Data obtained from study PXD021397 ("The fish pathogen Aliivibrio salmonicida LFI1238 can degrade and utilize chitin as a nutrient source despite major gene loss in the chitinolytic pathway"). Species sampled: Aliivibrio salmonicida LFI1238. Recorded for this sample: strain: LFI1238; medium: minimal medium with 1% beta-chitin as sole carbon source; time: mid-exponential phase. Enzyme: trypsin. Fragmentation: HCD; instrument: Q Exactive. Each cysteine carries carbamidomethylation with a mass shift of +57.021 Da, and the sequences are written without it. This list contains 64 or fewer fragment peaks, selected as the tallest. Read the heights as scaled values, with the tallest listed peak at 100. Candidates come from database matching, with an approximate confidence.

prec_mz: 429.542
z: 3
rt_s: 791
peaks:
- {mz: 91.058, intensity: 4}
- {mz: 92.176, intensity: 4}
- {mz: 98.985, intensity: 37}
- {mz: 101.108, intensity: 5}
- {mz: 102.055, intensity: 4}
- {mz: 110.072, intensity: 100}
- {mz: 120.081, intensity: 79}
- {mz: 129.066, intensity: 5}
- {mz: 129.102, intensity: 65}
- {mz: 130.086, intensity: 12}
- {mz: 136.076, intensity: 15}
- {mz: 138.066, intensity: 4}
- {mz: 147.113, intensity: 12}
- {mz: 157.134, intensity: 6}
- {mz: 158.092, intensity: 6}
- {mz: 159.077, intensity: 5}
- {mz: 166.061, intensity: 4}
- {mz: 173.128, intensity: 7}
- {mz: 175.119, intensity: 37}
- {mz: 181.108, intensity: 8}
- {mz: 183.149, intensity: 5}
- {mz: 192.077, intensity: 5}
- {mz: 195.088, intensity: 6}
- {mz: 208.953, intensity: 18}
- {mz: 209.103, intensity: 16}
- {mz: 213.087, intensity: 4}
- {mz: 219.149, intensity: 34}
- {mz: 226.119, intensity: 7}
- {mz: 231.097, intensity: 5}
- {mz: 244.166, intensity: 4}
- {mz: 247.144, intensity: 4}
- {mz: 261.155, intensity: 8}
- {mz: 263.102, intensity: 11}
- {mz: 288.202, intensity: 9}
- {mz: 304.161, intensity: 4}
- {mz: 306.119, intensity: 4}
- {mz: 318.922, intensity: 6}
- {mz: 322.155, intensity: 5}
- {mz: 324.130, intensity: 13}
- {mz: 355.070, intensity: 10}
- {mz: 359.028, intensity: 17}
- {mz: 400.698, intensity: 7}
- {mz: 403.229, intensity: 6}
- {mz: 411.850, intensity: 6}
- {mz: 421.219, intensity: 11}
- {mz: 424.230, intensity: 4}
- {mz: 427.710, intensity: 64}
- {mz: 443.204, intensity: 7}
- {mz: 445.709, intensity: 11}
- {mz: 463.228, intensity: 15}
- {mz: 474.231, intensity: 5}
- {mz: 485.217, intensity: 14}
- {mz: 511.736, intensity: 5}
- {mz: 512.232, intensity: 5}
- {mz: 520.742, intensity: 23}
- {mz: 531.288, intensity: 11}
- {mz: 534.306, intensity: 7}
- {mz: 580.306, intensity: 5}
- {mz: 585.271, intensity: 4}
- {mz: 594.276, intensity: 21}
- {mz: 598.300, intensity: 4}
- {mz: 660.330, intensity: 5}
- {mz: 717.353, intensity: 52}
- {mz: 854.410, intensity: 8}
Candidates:
1. VFDAHGEQVER: 0.99
Modifications: none; Molecular formula: C55H83N17O19; Monoisotopic mass: 1285.6051 Da; Explained intensity: 60%; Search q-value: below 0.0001; From protein: Glutamine--fructose-6-phosphate aminotransferase [isomerizing] (glmS, B6EN88); Organism: Aliivibrio salmonicida; Order taken from the database: none
Annotation: 175.119 y1; 304.161 y2; 403.229 y3; 531.288 y4; 660.330 y5; 717.353 y6; 854.410 y7; 427.710 y7++; 463.228 y8++; 520.742 y9++; 594.276 y10++; 247.144 b2; 158.092 y1-NH3; 322.155 y5-NH3++; 511.736 y9-H2O++; 512.232 y9-NH3++; 585.271 y10-H2O++; 219.149 a2; 181.108 int AH-CO; 195.088 int HG; 209.103 int AH; 263.102 int FD; 324.130 int DAH; 102.055 E immonium; 110.072 H immonium; 120.081 F immonium